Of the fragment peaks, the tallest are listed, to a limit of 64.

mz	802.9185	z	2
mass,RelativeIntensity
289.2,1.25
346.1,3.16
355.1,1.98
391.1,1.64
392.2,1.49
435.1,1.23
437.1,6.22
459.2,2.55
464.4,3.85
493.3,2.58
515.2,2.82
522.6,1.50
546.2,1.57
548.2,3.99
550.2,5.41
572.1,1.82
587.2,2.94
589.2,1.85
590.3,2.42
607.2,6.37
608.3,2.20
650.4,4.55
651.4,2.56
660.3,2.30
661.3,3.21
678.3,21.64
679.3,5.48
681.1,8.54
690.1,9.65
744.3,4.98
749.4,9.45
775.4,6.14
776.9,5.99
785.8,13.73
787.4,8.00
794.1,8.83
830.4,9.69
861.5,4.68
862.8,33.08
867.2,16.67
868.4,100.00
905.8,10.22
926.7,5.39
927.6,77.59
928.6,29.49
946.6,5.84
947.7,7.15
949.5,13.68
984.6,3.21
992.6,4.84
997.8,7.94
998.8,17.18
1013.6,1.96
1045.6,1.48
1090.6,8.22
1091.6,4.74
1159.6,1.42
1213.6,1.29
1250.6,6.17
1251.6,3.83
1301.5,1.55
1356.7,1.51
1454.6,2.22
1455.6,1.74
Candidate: LLQC[Carbamidomethyl]YPPPEDAAVK[Label:2H(4)] (confident)
Chemical formula: C72H109[2H]4N17O22S
Precursor mass error: +0.4 ppm
Explained intensity: 40%
Backbone bonds with an ion: 7 of 13
Order taken from the database: P7-D10, A11-V13
Matched peaks: 464.4 = y9^2+; 515.2 = b4; 650.4 = a5; 660.3 = b5-18; 661.3 = b5-17; 678.3 = b5; 679.3 = b5 13C; 681.1 = y12-18^2+; 690.1 = y12^2+; 775.4 = b6; 794.1 = p-18^2+; 830.4 = y8; 927.6 = y9; 928.6 = y9 13C; 1090.6 = y10; 1091.6 = y10 13C; 1213.6 = b10; 1250.6 = y11; 1251.6 = y11 13C; 1454.6 = b13; 1455.6 = b13 13C

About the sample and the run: Origin (species): Homo sapiens. Experimental condition: strain: Flp-In T-REx 293; material: cells; time: 3 h induction. The proteins had been digested by trypsin. Measurements were performed with LTQ Orbitrap Elite as the instrument. Fragment masses are of low resolution, good to about 0.5 m/z.